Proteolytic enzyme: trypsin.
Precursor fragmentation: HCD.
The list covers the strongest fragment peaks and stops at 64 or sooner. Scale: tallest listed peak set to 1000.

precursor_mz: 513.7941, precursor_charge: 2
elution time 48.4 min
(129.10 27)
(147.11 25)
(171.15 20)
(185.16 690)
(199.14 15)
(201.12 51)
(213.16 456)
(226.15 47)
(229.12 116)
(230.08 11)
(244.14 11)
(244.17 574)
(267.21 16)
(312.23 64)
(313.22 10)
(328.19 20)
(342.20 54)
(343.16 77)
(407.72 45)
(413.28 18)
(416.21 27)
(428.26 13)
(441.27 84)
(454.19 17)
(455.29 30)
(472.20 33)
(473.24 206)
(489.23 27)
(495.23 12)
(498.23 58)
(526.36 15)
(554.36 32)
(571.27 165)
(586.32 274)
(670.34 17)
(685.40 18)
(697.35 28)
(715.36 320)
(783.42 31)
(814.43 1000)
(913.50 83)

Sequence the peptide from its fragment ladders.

With a charge of 2+, the precursor at m/z 513.7941 amounts to 1025.574 Da as a neutral molecule.

y ladder, starting at 19.018 for water plus a proton, read from the C-terminus:
y1 147.11: +128.09 = K
y2 244.17: +97.06 = P
y4 416.21: +172.04 = perhaps D + G (order unknown)
y5 473.24: +57.03 = G
y6 586.32: +113.08 = L/I
y7 715.36: +129.04 = E
y8 814.43: +99.07 = V
y9 913.50: +99.07 = V
Remainder from the last y ion to MH+: 113.08 = L/I

b series, N-terminal end first, starting from the mass of a proton (1.007):
b2 213.16: +212.15 = perhaps L/I + V (order unknown)
b3 312.23: +99.07 = V
b4 441.27: +129.04 = E
b5 554.36: +113.09 = L/I
b? 783.42: +229.06 = perhaps D + N (order unknown)
Delta mass, final b ion to full peptide (MH+ minus water): 225.15 = perhaps K + P (order unknown)

From these steps alone: LVVELG<gap 172.04>PK. L stands for leucine or isoleucine, which have the same mass.

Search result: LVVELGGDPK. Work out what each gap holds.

172.04 Da is GD, whose residues add up to 172.048.
Whole peptide: calculated 1025.576 Da, measured 1025.574.

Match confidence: 0.99
Matched peaks:
129.10 y1-H2O
147.11 y1
171.15 VV-CO internal
185.16 a2
199.14 VV internal
201.12 VE-CO internal
213.16 b2
226.15 y2-H2O
229.12 VE internal
230.08 GGD internal
244.17 y2
312.23 b3
328.19 VVE internal
342.20 VEL internal
343.16 LGGD internal
407.72 y8(2+)
413.28 a4
416.21 y4
441.27 b4
473.24 y5
526.36 a5
554.36 b5
586.32 y6
697.35 y7-H2O
715.36 y7
783.42 b8
814.43 y8
913.50 y9